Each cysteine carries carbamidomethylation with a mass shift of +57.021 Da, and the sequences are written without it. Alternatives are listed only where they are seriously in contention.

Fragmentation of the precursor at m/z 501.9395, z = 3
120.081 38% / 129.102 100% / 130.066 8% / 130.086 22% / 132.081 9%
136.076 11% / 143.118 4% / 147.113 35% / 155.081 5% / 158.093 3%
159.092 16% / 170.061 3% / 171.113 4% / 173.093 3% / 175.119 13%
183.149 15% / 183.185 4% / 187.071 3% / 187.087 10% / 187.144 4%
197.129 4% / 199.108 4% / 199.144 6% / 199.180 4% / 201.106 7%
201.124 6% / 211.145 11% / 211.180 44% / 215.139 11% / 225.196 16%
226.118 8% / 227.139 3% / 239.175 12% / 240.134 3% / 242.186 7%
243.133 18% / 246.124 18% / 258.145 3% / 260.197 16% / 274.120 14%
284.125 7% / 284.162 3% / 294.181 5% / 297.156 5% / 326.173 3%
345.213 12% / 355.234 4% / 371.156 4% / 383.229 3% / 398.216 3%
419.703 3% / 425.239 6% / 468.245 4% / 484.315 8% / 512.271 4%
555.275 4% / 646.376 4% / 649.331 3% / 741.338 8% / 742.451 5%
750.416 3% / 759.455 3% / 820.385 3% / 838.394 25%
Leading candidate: [Delta:H(2)C(2)]-VIADLKPGESSSFK, 0.90
Mods: an acetaldehyde adduct on the N-terminus
Error: -0.9 ppm
Matched intensity: 49%
Bond coverage: 8 of 13
Protein: Trypsin domain/PDZ domain protein (TDE_2300, Q73KB9)
Observed mass: 1502.797 Da
Interpreted peaks:
120.081 → imm. F
129.102 → y1-H2O
130.086 → y1-NH3
147.113 → y1
211.180 → a2
239.175 → b2
284.125 → int. PGE
294.181 → y2
371.156 → int. PGES
419.703 → y8++
425.239 → b4
468.245 → y4
555.275 → y5
741.338 → y7
820.385 → y8-H2O
838.394 → y8

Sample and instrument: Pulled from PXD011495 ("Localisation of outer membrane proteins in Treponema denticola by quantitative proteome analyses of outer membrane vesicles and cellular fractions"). Source species: Treponema denticola ATCC 35405. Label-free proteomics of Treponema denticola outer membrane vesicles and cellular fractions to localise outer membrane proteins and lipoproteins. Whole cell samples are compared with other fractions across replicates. Experimental condition: strain: ATCC 35405. Proteolysis was carried out with trypsin. Instrument: Q Exactive.